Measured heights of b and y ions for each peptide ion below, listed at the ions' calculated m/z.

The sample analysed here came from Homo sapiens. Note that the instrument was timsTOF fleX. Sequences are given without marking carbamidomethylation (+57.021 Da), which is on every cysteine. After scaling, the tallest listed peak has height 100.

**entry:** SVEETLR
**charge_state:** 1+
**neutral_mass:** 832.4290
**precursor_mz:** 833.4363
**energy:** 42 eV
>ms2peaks
288.203	36 y2
389.251	99 y3
445.193	60 b4
518.293	68 y4
546.241	23 b5
647.336	100 y5
659.325	60 b6
END

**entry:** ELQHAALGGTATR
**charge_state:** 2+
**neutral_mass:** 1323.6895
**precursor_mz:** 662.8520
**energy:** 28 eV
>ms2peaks
371.193	52 b3
505.273	20 y5
508.251	38 b4
562.294	100 y6
579.289	50 b5
650.326	53 b6
675.378	8 y7
746.416	44 y8
763.410	38 b7
817.453	41 y9
954.512	50 y10
1082.570	57 y11
END

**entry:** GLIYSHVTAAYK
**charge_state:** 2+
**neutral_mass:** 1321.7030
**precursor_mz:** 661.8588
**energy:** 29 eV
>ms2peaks
310.176	93 y2
553.298	54 y5
652.366	60 y6
770.420	56 b7
789.425	62 y7
876.457	73 y8
942.504	77 b9
1013.541	26 b10
1039.521	100 y9
1152.605	99 y10
1176.605	12 b11
END

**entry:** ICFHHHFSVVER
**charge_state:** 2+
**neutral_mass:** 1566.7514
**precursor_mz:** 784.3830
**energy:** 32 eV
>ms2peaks
274.122	100 b2
421.190	13 b3
558.249	68 b4
695.308	63 b5
736.399	61 y6
832.367	38 b6
1010.517	81 y8
1147.576	35 y9
1165.536	52 b9
1264.604	51 b10
END

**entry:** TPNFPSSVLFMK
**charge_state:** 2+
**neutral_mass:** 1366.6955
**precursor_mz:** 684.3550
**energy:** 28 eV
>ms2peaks
278.153	44 y2
313.151	31 b3
460.219	100 b4
538.306	41 y4
724.406	35 y6
811.438	35 y7
830.404	15 b8
908.491	49 y8
943.488	9 b9
1055.559	27 y9
1090.557	48 b10
1169.602	40 y10
1266.655	31 y11
END

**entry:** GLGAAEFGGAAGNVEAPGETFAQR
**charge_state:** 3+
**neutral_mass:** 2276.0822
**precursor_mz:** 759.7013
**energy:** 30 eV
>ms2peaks
453.227	86 y8++
488.746	79 y9++
499.251	67 b6
521.283	41 y4
646.320	22 b7
688.334	37 y13++
703.341	31 b8
759.371	69 y15++
760.362	100 b9
808.395	78 y7
831.400	65 b10
905.448	96 y8
954.448	93 y19++
976.485	49 y9
989.966	55 y20++
1073.501	10 b13
1105.527	53 y10
1172.569	11 b14
1301.612	65 b15
1372.649	56 b16
END

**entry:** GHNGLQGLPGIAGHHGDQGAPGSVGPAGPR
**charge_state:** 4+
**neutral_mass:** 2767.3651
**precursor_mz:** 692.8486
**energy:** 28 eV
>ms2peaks
304.151	100 b6++
329.193	30 y3
400.230	14 y4
447.743	63 y10++
497.283	75 y5
554.305	96 y6
653.373	28 y7
664.316	12 b7
740.405	35 y8
777.400	6 b8
797.426	23 y9
862.914	32 y19++
873.925	37 b18++
874.453	27 b9
894.479	32 y10
902.435	32 b19++
919.456	35 y20++
931.474	12 b10
937.954	32 b20++
947.967	12 y21++
996.493	25 y22++
1014.991	18 b22++
1044.558	25 b11
1108.041	35 b24++
1136.552	39 b25++
END

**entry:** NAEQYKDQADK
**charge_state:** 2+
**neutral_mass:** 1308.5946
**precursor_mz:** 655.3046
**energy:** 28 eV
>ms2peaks
443.188	84 b4
576.262	78 y5
704.357	100 y6
849.374	62 b7
1048.469	66 b9
END

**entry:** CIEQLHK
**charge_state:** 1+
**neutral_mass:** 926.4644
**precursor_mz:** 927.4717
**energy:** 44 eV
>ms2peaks
397.256	28 y3
403.165	67 b3
525.314	96 y4
531.223	100 b4
644.307	33 b5
654.357	16 y5
781.366	53 b6
END

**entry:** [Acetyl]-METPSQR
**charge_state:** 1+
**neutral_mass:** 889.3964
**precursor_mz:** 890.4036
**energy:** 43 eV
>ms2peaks
303.178	79 y2
404.149	59 b3
487.262	100 y4
588.233	56 b5
588.310	54 y5
717.353	16 y6
END

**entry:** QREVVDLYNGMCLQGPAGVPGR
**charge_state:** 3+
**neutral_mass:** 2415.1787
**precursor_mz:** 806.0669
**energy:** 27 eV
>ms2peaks
329.193	65 y3
428.262	42 y4
513.278	54 b4
556.287	54 y11++
587.796	62 b10++
612.346	65 b5
653.373	79 y7
707.340	60 y14++
710.394	85 y8
727.373	40 b6
789.874	61 b13++
838.453	50 y9
840.457	22 b7
853.903	85 b14++
902.927	57 y17++
951.537	33 y10
994.969	8 b18++
1003.521	20 b8
1044.504	100 b19++
1111.568	44 y11
1117.564	36 b9
1305.626	44 b11
END

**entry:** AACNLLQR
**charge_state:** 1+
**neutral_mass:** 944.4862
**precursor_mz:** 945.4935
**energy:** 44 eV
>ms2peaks
417.155	66 b4
529.346	100 y4
530.239	57 b5
643.323	44 b6
771.382	37 b7
END

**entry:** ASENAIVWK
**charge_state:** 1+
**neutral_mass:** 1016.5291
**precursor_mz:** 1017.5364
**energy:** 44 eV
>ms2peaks
432.261	100 y3
473.199	65 b5
545.345	89 y4
586.283	56 b6
685.352	98 b7
871.431	53 b8
END

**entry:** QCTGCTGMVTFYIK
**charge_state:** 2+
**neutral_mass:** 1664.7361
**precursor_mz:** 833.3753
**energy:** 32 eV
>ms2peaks
260.197	73 y2
423.260	87 y3
570.329	100 y4
671.376	61 y5
708.244	51 b6
770.445	88 y6
901.485	20 y7
958.507	51 y8
995.374	69 b9
1059.554	12 y9
1096.422	38 b10
1219.585	21 y10
1276.606	37 y11
END